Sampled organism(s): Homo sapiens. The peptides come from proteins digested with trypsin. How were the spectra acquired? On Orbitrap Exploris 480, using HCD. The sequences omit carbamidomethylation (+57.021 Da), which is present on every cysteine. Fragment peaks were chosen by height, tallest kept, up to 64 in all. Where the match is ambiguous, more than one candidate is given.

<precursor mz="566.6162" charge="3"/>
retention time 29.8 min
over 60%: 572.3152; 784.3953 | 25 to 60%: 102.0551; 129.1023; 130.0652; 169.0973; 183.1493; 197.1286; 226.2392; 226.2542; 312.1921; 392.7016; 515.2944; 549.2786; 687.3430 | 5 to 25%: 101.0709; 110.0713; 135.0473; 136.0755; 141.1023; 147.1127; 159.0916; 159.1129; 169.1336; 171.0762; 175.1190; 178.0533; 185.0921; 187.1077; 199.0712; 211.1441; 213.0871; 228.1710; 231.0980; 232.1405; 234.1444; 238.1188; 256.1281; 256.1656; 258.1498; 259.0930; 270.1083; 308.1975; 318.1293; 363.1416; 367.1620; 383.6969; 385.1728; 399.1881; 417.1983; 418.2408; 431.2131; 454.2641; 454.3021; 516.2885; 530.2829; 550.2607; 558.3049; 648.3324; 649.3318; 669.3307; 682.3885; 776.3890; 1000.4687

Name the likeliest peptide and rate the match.
VSTEIPASEPDGPSVGR
Confidence: confident, 99%
Other contenders: none

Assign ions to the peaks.
* 175.1190 = y1
* 232.1405 = y2
* 418.2408 = y4
* 515.2944 = y5
* 258.1498 = y5++
* 572.3152 = y6
* 687.3430 = y7
* 784.3953 = y8
* 392.7016 = y8++
* 1000.4687 = y10
* 187.1077 = b2
* 417.1983 = b4
* 530.2829 = b5
* 669.3307 = y7-H2O
* 383.6969 = y8-H2O++
* 169.0973 = b2-H2O
* 399.1881 = b4-H2O
* 159.1129 = a2
* 238.1188 = int(PAS-H2O)
* 256.1281 = int(PAS)
* 270.1083 = int(PDG)
* 318.1293 = int(STE)
* 367.1620 = int(PDGP)
* 385.1728 = int(PASE)
* 431.2131 = int(STEI)
* 102.0551 = immonium E

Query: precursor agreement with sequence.
The m/z calculates to 566.6162, so the error is 0.0 ppm.

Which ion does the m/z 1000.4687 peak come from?
m/z 1000.4687 = y10; the last 10 residues (SEPDGPSVGR), charge 1+.

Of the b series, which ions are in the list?
b2, b4 and b5.